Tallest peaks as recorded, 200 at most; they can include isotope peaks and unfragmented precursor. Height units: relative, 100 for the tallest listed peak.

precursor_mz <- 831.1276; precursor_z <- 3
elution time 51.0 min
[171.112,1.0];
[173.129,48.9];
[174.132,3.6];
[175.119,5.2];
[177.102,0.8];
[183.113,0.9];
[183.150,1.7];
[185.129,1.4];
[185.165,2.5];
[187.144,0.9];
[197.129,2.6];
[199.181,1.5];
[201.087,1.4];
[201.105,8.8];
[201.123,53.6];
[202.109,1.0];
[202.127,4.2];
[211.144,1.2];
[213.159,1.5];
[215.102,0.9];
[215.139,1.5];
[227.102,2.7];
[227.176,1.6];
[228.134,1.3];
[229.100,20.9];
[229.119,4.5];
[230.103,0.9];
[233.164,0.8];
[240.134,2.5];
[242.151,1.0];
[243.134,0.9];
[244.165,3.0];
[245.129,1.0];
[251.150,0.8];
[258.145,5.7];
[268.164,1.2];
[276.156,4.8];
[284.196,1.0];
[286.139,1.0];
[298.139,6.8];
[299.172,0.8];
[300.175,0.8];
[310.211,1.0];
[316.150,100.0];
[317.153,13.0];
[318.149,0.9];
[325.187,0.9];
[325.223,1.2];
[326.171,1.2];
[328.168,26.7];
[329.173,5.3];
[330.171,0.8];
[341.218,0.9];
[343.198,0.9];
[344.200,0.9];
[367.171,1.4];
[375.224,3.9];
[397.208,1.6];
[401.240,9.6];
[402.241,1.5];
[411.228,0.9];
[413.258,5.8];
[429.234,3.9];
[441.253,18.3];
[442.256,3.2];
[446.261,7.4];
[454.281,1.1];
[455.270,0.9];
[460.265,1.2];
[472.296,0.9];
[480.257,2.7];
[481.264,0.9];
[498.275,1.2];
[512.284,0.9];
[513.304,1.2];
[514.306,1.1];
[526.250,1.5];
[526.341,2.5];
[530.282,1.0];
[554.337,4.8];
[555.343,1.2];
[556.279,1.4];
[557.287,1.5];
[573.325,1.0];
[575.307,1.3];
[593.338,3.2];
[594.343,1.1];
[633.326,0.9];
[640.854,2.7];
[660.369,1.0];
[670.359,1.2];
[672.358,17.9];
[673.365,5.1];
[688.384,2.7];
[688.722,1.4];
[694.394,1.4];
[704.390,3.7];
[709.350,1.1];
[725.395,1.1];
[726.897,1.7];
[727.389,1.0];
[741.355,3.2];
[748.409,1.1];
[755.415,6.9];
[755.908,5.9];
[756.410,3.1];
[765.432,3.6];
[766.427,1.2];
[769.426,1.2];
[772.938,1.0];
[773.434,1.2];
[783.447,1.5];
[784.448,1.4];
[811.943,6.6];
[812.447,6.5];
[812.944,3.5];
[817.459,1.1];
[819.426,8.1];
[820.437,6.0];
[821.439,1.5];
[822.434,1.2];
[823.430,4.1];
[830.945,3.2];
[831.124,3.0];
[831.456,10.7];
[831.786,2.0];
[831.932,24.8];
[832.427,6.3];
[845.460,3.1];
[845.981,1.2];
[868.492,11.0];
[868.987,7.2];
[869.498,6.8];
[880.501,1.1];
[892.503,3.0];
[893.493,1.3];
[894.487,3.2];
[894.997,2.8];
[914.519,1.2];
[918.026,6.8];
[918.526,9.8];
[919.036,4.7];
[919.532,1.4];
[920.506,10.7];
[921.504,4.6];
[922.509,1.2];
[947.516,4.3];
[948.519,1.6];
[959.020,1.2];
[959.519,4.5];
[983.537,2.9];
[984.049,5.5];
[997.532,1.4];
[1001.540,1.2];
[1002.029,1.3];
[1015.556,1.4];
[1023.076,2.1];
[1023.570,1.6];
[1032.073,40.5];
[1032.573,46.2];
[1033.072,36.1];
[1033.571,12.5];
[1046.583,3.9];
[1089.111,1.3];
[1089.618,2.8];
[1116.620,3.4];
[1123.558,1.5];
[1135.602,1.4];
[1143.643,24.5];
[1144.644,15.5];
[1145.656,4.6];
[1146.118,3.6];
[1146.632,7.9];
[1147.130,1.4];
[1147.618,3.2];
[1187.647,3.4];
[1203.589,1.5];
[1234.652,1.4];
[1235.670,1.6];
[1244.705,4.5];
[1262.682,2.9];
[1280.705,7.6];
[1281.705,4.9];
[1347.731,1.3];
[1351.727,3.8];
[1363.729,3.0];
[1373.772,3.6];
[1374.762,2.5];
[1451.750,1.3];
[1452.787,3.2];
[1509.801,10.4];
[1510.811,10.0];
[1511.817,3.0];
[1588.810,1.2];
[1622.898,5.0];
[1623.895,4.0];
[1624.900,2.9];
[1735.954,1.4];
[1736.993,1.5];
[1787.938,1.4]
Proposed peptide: SLDIPMVILGTAHPVKFPEAVEK
Probability correct: 99%
Mass error: +2.1 ppm | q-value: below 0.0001 | Measured neutral mass: 2490.361 Da
What each peak is: b3 = 316.15 | b2 = 201.12 | a2 = 173.13 | y19++ 13C = 1032.57 | y19++ = 1032.07 | y19++ 13C2 = 1033.07 | y6-NH3++ = 328.17 | y10 = 1143.64 | int. PM = 229.10 | int. IPMV = 441.25 | y6 = 672.36 | y10 13C = 1144.64 | b3 13C = 317.15 | y19++ 13C3 = 1033.57 | y16++ = 868.49 | y14 = 1509.80 | y14 13C = 1510.81 | y17++ 13C = 918.53 | a4 = 401.24 | int. PM-CO = 201.11 | y7 = 819.43 | y11 = 1280.71 | y4 = 446.26 | y16++ 13C = 868.99 | y14++ = 755.42 | b3-H2O = 298.14 | y17++ = 918.03 | y15++ = 811.94 | y15++ 13C = 812.45 | y2-H2O = 258.15 | y6 13C = 673.37 | y15 = 1622.90 | y11 13C = 1281.71 | y2 = 276.16 | int. PMVIL = 554.34 | y10 13C2 = 1145.66 | int. LD = 229.12 | y8 = 947.52 | b2 13C = 202.13 | y15 13C = 1623.90 | y9 = 1046.58 | b4 = 429.23 | y3 = 375.22 | y12 = 1351.73 | a2 13C = 174.13 | y21++ = 1146.12 | y15++ 13C2 = 812.94 | int. IPMV 13C = 442.26 | y13 = 1452.79 | prec+++ = 831.12 | y14 13C2 = 1511.82 | y18++ = 983.54 | y15 13C2 = 1624.90 | y11-H2O = 1262.68 | int. PE = 227.10 | y11++ = 640.85 | int. PV = 197.13 | int. VI-CO = 185.17 | y19-H2O++ = 1023.08 | int. IP-CO = 183.15 | y13++ = 726.90 | int. IL = 227.18 | y8 13C = 948.52 | int. PEAV = 397.21 | y19-H2O++ 13C = 1023.57 | a4 13C = 402.24 | int. IL-CO = 199.18 | y5-H2O = 557.29 | int. VI = 213.16 | int. PEAVE = 526.25 | int. EA = 201.09 | int. GTAH = 367.17 | y16 = 1735.95 | y5 = 575.31 | int. PMVIL 13C = 555.34 | int. PVK = 325.22 | int. IP = 211.14 | int. DIP = 326.17 | b15++ 13C = 773.43 | int. ILG = 284.20 | b15++ = 772.94 | int. FP = 245.13 | int. LG = 171.11 | int. PM-CO 13C = 202.11 | int. PVKF = 472.30 | b2-H2O = 183.11 | int. MVI = 344.20 | int. PM 13C = 230.10 | b4-H2O = 411.23 | int. LGTA = 343.20

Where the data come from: The peptides result from digestion with trypsin. The spectra were recorded on Q Exactive.